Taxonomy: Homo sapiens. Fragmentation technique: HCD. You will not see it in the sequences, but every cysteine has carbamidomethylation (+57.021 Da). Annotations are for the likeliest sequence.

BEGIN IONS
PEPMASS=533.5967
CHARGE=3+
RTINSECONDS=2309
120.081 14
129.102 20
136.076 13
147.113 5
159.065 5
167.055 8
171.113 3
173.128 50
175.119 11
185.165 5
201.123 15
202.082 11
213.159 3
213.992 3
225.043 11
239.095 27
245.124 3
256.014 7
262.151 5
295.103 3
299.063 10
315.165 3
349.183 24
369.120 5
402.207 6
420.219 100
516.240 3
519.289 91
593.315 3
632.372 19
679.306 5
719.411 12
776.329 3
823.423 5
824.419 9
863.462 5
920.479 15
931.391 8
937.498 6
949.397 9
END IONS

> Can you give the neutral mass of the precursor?
Applying (m/z − 1.00728) × 3 yields 1597.768 Da.

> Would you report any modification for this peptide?
None to report.

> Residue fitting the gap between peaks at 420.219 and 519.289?
Taking the difference yields 99.070, in agreement with valine (V), residue mass 99.068.

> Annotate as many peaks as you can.
175.119  y1 +R
262.151  y2 +S
349.183  y3 +S
420.219  y4 +A
519.289  y5 +V
632.372  y6 +L
719.411  y7 +S
863.462  y9 +GS
920.479  y10 +G
201.123  b2 +SL
315.165  b3 +N
516.240  b5 +SN
679.306  b6 +Y
245.124  y2-NH3
402.207  y4-H2O
949.397  b10-H2O
173.128  a2
171.113  int(VA)
185.165  int(LV-CO)
202.082  int(NS)
213.159  int(LV)
136.076  imm(Y)

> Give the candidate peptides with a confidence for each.
SLNSNYGGSSLVASSR
Match probability: 0.99

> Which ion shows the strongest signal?
You are looking at y4 at m/z 420.219, which corresponds to the last 4 residues (ASSR), charge 1+.

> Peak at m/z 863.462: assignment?
The ion y9 accounts for m/z 863.462: the last 9 residues (GSSLVASSR), charge 1+.

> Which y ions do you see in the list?
y1, y2, y3, y4, y5, y6, y7, y9 and y10.